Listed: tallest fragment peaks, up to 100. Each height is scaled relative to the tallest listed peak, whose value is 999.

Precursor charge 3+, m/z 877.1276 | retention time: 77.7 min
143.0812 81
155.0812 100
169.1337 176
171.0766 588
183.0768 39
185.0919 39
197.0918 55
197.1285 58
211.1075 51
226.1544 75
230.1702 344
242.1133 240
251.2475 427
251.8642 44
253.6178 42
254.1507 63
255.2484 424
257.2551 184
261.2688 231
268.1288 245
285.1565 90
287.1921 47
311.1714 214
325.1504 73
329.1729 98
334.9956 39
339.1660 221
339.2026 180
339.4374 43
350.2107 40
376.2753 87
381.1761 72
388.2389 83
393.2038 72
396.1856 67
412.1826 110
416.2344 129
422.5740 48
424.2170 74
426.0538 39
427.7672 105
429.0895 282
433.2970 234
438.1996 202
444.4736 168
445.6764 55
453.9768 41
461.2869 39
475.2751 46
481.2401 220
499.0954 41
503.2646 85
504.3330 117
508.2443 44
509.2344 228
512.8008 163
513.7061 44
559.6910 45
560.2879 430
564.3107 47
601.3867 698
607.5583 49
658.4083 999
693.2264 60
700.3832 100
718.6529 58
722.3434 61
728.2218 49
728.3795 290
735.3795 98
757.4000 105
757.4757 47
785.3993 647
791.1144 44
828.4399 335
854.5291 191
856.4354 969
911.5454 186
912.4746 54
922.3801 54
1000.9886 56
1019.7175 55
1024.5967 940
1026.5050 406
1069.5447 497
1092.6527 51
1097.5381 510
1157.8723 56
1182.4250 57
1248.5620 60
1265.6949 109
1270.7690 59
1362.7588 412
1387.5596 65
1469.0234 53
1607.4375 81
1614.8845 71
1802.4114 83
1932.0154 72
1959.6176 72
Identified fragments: 376.2753 (y1 +K(+229.16)) | 433.2970 (y2 +G) | 504.3330 (y3 +A) | 601.3867 (y4 +P) | 658.4083 (y5 +G) | 757.4757 (y6 +V) | 854.5291 (y7 +P) | 427.7672 (y7^2) | 911.5454 (y8 +G) | 1024.5967 (y9 +P(+15.99)) | 512.8008 (y9^2) | 1265.6949 (y12 +P(+15.99)GA) | 1362.7588 (y13 +P) | 287.1921 (b1 +(+229.16)-G) | 416.2344 (b2 +E) | 503.2646 (b3 +S) | 560.2879 (b4 +G) | 728.3795 (b6 +PA) | 785.3993 (b7 +G) | 856.4354 (b8 +A) | 1026.5050 (b10 +P(+15.99)G) | 1097.5381 (b11 +A) | 388.2389 (a2) | 475.2751 (a3) | 700.3832 (a6) | 757.4000 (a7) | 828.4399 (a8) | 1069.5447 (a11) | 143.0812 (P(+15.99)G-CO internal) | 155.0812 (GP internal) | 169.1337 (PV-CO internal) | 171.0766 (P(+15.99)G internal) | 185.0919 (AP(+15.99) internal) | 197.1285 (PV internal) | 211.1075 (PP(+15.99) internal) | 242.1133 (SGP internal) | 254.1507 (GPV internal) | 268.1288 (P(+15.99)GP internal) | 311.1714 (GPVG internal) | 325.1504 (GPP(+15.99)G internal) | 339.1660 (AP(+15.99)GP internal) | 381.1761 (P(+15.99)GPP(+15.99) internal) | 412.1826 (P(+15.99)GAP(+15.99)G internal) | 424.2170 (P(+15.99)GPVG internal) | 438.1996 (P(+15.99)GPP(+15.99)G internal) | 509.2344 (P(+15.99)GAP(+15.99)GP internal) | 230.1702 (whole tag)
Peptide matches:
  (+229.16)-GESGPAGAP(+15.99)GAP(+15.99)GPP(+15.99)GAP(+15.99)GPVGPAGK(+229.16) (confidence 0.70)

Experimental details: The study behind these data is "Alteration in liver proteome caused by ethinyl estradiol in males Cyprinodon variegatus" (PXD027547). The analysed material came from Cyprinodon variegatus. Sample details: run type: fraction series; material: liver; sex: male; TMT mix: 5 ethinyl estradiol 100 ng/L pools and 5 solvent control (DMSO) pools; time: 7 days exposure. Digestion enzyme: trypsin. Instrument | LTQ Orbitrap Elite.